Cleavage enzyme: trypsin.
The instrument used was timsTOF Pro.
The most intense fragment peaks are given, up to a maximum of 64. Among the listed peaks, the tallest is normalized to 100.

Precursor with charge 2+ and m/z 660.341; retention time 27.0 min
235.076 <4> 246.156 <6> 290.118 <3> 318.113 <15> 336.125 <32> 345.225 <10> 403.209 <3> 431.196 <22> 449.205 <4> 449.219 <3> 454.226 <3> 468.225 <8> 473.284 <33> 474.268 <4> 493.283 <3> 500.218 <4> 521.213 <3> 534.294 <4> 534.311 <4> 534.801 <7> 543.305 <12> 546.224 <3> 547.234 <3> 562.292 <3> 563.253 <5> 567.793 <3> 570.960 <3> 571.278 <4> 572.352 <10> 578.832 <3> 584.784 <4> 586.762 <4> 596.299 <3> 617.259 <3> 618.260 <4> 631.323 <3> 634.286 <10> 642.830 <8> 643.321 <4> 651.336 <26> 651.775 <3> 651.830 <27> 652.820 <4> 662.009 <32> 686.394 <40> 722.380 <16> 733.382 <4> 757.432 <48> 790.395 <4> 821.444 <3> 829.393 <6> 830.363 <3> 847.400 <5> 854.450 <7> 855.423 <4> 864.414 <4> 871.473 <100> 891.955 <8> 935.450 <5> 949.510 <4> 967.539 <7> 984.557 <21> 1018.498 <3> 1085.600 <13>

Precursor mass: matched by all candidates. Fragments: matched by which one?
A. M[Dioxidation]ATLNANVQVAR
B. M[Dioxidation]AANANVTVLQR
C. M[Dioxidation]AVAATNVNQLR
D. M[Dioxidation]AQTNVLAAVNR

A fits best. The number of matched b and y ions is 17 for A, 4 for B, 4 for C and 4 for D.

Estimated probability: 85%
Matched peaks: 235.076: b2+ | 246.156: y2+ | 318.113: b3-H2O+ | 336.125: b3+ | 345.225: y3+ | 431.196: b4-H2O+ | 449.205: b4+ | 473.284: y4+ | 534.294: y10-H2O++ | 534.801: y10-NH3++ | 543.305: y10++ | 546.224: b5-NH3+ | 563.253: b5+ | 572.352: y5+ | 578.832: y11++ | 617.259: b6-NH3+ | 634.286: b6+ | 651.336: parent-H2O++ | 651.830: parent-NH3++ | 686.394: y6+ | 757.432: y7+ | 829.393: b8-H2O+ | 830.363: b8-NH3+ | 847.400: b8+ | 854.450: y8-NH3+ | 871.473: y8+ | 967.539: y9-NH3+ | 984.557: y9+ | 1085.600: y10+